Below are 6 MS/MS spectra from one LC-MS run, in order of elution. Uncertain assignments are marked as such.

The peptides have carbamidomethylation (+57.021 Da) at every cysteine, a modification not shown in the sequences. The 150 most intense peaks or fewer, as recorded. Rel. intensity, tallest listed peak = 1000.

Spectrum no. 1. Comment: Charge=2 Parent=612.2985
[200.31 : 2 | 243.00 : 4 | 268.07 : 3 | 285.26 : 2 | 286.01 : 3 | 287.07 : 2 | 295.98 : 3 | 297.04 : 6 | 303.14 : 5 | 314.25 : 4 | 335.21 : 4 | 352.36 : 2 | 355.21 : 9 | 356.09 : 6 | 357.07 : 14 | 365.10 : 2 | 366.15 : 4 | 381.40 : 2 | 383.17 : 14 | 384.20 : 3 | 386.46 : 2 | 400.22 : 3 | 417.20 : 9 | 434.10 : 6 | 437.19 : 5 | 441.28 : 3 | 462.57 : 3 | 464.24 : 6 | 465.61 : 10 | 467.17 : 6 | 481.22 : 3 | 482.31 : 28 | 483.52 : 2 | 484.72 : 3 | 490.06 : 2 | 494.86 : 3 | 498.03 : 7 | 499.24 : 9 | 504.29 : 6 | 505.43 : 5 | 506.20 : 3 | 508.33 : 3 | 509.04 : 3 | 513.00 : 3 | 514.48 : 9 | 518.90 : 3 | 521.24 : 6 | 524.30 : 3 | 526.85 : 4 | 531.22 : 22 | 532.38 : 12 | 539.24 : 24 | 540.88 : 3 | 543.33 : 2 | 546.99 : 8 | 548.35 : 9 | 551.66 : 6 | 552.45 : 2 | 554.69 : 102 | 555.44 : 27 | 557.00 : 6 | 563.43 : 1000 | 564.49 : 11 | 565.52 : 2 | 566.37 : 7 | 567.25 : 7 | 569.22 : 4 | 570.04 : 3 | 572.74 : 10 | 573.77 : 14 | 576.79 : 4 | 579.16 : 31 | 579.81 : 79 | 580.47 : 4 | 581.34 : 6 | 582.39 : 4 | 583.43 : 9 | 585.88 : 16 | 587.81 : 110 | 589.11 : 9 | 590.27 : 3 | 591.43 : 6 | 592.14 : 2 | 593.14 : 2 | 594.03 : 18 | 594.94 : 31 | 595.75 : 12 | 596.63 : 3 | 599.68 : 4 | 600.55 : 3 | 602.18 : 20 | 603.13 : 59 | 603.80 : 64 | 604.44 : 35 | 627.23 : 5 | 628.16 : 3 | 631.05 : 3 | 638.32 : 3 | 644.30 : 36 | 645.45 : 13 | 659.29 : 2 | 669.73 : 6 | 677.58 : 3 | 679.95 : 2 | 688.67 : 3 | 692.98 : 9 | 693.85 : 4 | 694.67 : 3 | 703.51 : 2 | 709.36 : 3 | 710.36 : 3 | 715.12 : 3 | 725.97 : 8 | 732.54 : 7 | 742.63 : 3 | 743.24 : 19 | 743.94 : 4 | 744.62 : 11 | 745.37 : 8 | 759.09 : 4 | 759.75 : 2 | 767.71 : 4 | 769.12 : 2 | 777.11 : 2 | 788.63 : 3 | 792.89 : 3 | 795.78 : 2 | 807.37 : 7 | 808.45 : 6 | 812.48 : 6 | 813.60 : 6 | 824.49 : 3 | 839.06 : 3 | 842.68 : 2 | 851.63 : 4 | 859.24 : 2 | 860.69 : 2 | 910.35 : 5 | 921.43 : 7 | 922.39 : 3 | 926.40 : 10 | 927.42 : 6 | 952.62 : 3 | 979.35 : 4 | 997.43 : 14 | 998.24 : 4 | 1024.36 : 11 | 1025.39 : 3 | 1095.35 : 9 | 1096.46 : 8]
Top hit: KANS[Phospho]VINNQR
Probability: 0.99
Error: +0.4 ppm | Species: Mus musculus
Marked peaks:
ion	m/z
b_5-H3PO4	482.31
y_4	531.22
y_9-H2O^2	539.24
precursor-H3PO4^2	563.43
precursor-H2O^2	603.13
y_5	644.30
y_5+i	645.45

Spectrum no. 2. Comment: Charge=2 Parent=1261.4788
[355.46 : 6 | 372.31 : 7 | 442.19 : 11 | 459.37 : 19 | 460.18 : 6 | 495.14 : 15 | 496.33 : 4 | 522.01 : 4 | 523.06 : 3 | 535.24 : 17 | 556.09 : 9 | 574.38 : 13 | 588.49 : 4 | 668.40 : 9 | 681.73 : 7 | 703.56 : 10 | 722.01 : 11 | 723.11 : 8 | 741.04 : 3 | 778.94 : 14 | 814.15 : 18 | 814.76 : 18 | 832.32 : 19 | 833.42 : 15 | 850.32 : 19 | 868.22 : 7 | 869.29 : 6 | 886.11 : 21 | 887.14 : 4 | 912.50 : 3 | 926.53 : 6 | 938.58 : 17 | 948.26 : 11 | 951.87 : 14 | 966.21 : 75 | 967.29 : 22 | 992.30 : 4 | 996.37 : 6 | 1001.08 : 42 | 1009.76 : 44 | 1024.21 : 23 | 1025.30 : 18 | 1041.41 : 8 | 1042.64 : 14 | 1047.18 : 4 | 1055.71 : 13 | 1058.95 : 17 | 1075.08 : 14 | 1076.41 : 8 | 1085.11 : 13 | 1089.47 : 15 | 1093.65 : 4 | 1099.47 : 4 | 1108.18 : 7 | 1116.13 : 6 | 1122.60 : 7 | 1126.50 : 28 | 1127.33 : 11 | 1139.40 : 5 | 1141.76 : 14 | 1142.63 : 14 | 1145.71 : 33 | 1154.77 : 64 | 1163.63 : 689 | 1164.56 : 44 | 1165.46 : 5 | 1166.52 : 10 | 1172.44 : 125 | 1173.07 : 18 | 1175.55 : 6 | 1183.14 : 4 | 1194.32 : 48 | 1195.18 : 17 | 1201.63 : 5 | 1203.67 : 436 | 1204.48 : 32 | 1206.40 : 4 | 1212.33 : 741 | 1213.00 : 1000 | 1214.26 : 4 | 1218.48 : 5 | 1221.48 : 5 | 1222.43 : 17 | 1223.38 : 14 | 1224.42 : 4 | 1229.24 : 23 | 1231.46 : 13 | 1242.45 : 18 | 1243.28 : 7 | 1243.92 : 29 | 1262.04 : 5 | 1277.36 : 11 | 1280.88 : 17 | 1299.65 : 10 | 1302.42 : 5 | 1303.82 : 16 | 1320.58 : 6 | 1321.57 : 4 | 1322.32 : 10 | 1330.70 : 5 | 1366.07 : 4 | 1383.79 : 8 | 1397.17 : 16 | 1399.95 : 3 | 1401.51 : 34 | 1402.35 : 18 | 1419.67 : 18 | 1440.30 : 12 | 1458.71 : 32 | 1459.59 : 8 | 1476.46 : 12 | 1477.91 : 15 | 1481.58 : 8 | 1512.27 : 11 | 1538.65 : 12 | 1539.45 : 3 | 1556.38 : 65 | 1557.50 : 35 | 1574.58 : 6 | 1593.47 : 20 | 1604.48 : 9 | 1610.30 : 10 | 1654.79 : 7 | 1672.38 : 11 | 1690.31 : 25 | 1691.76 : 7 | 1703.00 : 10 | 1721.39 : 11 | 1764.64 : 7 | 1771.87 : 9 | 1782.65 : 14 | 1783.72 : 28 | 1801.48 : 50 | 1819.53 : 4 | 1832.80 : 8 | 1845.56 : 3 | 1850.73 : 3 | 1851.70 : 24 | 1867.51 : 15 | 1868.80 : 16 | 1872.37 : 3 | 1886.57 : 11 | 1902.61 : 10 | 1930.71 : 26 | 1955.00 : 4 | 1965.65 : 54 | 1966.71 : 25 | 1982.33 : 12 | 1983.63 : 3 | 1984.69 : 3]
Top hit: [Gln->pyro-Glu]-QKS[Phospho]DAEEDGVTGS[Phospho]QDEEDSKPK
Probability: 0.98
Error: +0.5 ppm | Species: Mus musculus
Marked peaks:
ion	m/z
b_8	966.21
b_8+i	967.29
y_18^2	1001.08
b_10-H3PO4	1024.21
b_10-H3PO4+i	1025.30
precursor-H3PO4^2	1212.33
y_13-H3PO4	1401.51
y_13-H3PO4+i	1402.35
y_14-H3PO4	1458.71
y_14-H3PO4+i	1459.59
y_14	1556.38
b_15	1690.31
b_16-H2O	1801.48
b_18-H3PO4	1965.65
b_18-H3PO4+i	1966.71

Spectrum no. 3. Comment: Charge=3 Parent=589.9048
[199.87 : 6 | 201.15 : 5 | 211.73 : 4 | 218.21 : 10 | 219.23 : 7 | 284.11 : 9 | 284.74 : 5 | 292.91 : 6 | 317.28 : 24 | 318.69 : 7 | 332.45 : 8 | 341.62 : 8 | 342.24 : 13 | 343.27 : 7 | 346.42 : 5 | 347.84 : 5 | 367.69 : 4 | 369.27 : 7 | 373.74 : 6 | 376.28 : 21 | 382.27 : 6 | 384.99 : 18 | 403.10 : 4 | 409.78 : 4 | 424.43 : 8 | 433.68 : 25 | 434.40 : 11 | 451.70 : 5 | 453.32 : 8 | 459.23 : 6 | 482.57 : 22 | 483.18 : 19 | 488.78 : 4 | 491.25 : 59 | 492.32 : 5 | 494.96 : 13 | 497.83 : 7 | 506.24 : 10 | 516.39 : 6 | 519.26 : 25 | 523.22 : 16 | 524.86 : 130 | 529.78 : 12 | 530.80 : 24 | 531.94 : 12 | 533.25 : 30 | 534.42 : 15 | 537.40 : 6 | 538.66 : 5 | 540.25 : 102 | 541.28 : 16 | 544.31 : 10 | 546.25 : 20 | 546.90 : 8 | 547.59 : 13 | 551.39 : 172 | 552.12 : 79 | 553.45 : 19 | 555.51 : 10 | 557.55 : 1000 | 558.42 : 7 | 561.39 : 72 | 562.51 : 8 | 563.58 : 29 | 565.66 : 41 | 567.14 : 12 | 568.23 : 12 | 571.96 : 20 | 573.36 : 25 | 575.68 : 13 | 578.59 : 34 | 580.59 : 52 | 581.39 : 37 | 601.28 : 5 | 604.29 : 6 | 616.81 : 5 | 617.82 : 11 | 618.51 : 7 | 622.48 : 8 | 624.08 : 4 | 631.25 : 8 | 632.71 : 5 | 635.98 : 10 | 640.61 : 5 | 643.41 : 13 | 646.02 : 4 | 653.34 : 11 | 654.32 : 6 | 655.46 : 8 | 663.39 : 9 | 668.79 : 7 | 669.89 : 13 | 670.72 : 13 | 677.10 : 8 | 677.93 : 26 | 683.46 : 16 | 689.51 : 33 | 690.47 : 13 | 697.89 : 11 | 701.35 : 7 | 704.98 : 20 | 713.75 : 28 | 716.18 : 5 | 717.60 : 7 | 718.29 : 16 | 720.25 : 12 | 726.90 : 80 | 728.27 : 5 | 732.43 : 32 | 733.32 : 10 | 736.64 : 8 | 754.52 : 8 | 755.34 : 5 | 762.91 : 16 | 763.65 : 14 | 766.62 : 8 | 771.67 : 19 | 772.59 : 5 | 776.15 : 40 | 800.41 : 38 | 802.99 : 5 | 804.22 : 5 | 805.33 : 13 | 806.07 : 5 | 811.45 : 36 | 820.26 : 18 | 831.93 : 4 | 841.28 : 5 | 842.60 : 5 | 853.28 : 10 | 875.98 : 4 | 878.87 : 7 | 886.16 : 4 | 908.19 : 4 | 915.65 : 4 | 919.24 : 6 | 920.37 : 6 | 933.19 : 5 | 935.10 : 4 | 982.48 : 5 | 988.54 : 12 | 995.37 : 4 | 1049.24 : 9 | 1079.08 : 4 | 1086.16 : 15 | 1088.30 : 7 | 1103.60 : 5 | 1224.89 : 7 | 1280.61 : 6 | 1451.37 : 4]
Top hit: KDRS[Phospho]DS[Phospho]DDQMLVAK
Probability: 0.99
Error: -1.2 ppm | Species: Mus musculus
Marked peaks:
ion	m/z
y_3	317.28
b_6-H3PO4^2	376.28
b_7-H3PO4^2	433.68
b_7^2	482.57
b_8-H3PO4^2	491.25
b_8^2	540.25
precursor-H3PO4^3	557.55
y_5	561.39
y_5+i	562.51
y_6	689.51
y_6+i	690.47
y_12-H3PO4^2	713.75
b_12^2	776.15

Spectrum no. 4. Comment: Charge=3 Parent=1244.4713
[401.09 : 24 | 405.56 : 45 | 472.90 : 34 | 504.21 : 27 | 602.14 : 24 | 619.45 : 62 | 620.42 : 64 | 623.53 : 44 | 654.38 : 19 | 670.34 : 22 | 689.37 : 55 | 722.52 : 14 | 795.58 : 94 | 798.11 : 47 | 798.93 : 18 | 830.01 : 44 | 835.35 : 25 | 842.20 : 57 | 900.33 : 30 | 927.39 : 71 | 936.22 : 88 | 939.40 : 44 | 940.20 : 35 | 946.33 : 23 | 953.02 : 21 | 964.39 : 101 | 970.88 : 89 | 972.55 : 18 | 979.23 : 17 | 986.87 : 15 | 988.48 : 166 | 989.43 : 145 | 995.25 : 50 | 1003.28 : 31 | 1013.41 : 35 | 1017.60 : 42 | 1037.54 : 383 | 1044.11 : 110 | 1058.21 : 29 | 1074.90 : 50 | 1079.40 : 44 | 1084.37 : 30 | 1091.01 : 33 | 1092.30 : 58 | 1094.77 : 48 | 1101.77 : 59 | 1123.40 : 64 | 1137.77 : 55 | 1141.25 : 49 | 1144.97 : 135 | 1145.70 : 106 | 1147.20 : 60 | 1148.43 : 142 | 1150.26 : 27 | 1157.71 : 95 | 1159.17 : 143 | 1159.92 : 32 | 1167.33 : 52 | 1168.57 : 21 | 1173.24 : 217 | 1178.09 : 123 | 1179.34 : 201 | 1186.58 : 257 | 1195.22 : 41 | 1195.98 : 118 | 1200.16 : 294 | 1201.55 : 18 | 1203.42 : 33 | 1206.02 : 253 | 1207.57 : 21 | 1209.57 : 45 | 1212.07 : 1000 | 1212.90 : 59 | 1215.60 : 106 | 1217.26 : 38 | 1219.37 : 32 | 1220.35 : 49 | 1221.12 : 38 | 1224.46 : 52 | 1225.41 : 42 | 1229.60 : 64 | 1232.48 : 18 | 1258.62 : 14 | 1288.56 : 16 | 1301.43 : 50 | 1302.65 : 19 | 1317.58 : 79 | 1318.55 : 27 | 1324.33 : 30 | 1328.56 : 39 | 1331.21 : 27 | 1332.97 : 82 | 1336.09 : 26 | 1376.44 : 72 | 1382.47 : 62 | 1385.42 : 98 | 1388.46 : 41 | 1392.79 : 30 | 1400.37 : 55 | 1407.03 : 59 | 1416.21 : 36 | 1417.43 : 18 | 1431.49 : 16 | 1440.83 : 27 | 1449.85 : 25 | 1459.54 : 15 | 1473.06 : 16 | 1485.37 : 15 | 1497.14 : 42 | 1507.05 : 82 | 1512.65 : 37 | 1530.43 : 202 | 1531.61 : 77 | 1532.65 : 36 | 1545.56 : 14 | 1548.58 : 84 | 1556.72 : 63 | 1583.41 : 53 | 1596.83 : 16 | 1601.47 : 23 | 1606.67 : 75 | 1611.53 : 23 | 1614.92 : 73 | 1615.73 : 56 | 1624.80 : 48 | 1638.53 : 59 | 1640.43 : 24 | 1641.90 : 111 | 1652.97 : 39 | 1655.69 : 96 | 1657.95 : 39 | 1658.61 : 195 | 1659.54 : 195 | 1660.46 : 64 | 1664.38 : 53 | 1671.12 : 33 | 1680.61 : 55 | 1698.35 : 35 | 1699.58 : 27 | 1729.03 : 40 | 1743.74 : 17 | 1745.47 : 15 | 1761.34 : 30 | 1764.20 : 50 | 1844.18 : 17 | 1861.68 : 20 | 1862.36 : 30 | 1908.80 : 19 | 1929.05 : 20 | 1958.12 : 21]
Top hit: TVSTQHSTESQDNDQPDYDS[Phospho]VAS[Phospho]DEDTDVETR
Probability: 0.85
Other possibilities: TVSTQHSTESQDNDQPDYDS[Phospho]VASDEDT[Phospho]DVETR [0.05]
Error: -0.9 ppm | Species: Mus musculus
Marked peaks for the first candidate:
ion	m/z
y_4	504.21
y_7	835.35
b_17^2	936.22
y_8-H2O	946.33
y_8	964.39
y_17-H3PO4^2	988.48
y_17^2	1037.54
b_19^2	1074.90
y_9	1079.40
y_10-H3PO4	1148.43
b_21-H3PO4^2 or y_19^2	1159.17
y_30^3 or y_31-H3PO4^3	1178.09
b_11	1186.58
precursor-H3PO4^3	1212.07
y_11-H3PO4	1219.37
y_21-H3PO4^2	1224.46
b_12	1301.43
y_11	1317.58
b_14 or y_26-H2O^2	1530.43
y_13	1583.41
b_15	1658.61
b_15+i	1659.54

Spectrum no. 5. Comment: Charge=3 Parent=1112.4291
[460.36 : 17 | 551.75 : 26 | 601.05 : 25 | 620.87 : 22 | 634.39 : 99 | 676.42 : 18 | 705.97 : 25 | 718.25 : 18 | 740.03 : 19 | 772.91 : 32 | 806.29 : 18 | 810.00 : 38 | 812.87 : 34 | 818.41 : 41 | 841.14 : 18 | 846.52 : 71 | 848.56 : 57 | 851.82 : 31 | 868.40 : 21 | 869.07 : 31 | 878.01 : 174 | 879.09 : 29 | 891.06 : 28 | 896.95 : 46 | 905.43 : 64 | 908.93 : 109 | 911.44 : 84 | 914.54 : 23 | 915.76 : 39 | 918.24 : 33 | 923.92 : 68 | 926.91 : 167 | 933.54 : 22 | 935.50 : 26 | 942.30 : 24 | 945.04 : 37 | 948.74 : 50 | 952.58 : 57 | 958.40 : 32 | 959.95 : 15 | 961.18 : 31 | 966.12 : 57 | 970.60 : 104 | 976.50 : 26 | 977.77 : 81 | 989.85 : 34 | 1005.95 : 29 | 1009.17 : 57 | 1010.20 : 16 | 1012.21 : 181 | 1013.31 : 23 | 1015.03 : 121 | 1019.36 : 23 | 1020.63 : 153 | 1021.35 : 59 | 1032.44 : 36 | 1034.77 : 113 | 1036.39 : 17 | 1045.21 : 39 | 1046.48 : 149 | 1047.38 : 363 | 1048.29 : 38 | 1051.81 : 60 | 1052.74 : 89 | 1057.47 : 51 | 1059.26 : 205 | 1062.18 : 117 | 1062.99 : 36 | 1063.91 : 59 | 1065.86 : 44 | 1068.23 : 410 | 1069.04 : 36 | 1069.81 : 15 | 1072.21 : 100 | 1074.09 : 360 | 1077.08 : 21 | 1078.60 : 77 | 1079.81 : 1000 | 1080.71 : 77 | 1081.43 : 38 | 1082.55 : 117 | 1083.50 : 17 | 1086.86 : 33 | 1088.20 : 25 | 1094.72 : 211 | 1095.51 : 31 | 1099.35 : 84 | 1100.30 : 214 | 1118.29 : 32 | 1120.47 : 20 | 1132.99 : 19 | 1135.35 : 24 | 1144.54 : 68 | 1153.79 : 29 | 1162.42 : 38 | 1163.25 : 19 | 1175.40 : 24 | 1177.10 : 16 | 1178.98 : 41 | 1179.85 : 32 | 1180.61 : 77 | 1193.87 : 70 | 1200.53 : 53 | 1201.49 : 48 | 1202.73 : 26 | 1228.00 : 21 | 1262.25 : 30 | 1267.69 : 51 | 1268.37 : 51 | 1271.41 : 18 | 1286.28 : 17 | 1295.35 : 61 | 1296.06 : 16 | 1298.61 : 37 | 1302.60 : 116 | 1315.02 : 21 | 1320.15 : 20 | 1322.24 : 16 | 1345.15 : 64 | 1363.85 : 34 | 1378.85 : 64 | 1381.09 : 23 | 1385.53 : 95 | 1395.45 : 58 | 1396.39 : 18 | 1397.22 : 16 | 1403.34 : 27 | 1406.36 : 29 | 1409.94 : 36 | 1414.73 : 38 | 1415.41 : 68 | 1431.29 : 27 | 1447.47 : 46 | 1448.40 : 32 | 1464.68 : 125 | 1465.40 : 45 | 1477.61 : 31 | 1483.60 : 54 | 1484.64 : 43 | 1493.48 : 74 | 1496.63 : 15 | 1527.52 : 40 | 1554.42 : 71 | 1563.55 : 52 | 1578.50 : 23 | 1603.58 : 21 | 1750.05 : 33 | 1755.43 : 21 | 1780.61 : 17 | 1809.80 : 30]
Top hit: HKSGS[Phospho]MEEDVDTSPGGDYYTSPNS[Phospho]PTSSSR
Probability: 0.35
Other possibilities: HKS[Phospho]GSMEEDVDTSPGGDYYTSPNS[Phospho]PTSSSR [0.30]; HKSGSMEEDVDTS[Phospho]PGGDYYTSPNS[Phospho]PTSSSR [0.15]; anything else [0.20]
Marked peaks for the first candidate:
ion	m/z
y_6	634.39
b_8-H3PO4	868.40
y_17-H3PO4^2	878.01
y_9-H3PO4	914.54
y_17^2	926.91
y_18^2	970.60
b_18-H2O^2	977.77
y_9 or y_19-H2O^2	1012.21
b_19-H3PO4^2	1019.36
b_19-H2O^2	1059.26
b_19^2	1068.23
precursor-H3PO4^3	1079.81
b_10-H3PO4 or y_10-NH3	1082.55
y_10	1099.35
y_11	1200.53
y_11+i	1201.49
b_11	1295.35
b_12-H3PO4	1298.61
b_24-H3PO4^2	1302.60
b_13-H3PO4	1385.53
b_17	1809.80

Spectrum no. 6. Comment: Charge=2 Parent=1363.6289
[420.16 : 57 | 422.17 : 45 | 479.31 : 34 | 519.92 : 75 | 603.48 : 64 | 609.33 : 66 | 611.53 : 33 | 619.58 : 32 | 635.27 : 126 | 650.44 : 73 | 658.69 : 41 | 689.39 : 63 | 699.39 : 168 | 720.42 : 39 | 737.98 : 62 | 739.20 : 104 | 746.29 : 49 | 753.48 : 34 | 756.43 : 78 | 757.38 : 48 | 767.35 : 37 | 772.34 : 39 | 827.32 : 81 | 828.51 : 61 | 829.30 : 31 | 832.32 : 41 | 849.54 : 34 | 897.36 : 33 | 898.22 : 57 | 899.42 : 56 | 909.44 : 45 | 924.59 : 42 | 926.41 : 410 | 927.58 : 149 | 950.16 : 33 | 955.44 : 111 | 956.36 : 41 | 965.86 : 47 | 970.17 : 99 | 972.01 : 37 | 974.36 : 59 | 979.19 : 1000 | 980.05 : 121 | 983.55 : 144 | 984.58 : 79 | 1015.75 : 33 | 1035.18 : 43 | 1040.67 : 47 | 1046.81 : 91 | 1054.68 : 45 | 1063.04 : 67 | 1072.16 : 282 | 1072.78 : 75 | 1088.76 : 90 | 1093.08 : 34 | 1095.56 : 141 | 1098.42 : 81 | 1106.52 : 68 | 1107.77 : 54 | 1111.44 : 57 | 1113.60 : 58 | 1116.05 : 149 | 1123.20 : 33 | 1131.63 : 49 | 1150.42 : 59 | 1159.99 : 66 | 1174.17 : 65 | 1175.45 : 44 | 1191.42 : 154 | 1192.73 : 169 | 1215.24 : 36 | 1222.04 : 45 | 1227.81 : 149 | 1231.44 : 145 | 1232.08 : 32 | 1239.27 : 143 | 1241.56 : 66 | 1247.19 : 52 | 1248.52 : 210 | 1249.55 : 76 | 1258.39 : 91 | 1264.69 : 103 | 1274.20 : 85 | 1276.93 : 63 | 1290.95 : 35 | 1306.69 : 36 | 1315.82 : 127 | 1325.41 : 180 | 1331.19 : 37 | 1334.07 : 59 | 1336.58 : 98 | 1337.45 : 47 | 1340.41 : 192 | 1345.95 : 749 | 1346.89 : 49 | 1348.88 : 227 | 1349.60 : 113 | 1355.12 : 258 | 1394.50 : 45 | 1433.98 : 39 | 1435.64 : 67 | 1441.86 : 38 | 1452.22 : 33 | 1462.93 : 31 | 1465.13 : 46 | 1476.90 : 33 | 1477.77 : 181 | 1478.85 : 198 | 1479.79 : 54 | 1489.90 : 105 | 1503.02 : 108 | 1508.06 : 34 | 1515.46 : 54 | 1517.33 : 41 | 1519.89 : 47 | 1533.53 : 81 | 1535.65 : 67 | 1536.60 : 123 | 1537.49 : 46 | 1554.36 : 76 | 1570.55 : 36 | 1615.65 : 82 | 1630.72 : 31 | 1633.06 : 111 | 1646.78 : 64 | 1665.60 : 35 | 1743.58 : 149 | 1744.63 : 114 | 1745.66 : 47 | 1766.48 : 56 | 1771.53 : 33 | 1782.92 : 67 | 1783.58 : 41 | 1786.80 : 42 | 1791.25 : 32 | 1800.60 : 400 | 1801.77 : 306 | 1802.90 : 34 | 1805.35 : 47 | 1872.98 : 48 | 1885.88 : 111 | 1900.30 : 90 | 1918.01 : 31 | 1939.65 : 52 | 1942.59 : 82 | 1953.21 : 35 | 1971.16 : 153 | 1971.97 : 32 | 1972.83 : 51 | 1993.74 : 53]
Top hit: [Gln->pyro-Glu]-QGPSGSSGERGPPGPM[Oxidation]GPPGLAGPPGESGR
Probability: 0.95
Error: -3.0 ppm | Species: Mus musculus
Marked peaks:
ion	m/z
b_6-H2O	479.31
y_7	699.39
y_8	756.43
y_8+i	757.38
y_9	827.32
b_10-NH3	909.44
b_10	926.41
b_10+i	927.58
a_11	955.44
y_21-H2O^2	970.17
y_21^2	979.19
b_11	983.55
b_11+i	984.58
y_23^2	1072.16
y_13	1191.42
y_27^2 or y_14-NH3	1231.44
y_14	1248.52
y_14+i	1249.55
b_16	1478.85
b_16+i	1479.79
b_17	1535.65
b_18-NH3	1615.65
y_18	1646.78
y_20-H2O	1782.92
b_20	1786.80
y_20	1800.60
y_20+i	1801.77
b_22	1971.16
b_22+i	1971.97

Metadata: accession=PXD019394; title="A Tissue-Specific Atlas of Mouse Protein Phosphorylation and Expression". Source species: Mus musculus. Conditions of this sample: run type: fraction series; material: testis; extract: phosphopeptides, SCX-IMAC enrichment; fraction: 11. Digestion of the proteins employed trypsin. The spectra come from LTQ Orbitrap, and fragmentation was by CID. Fragment tolerance: 0.5 m/z.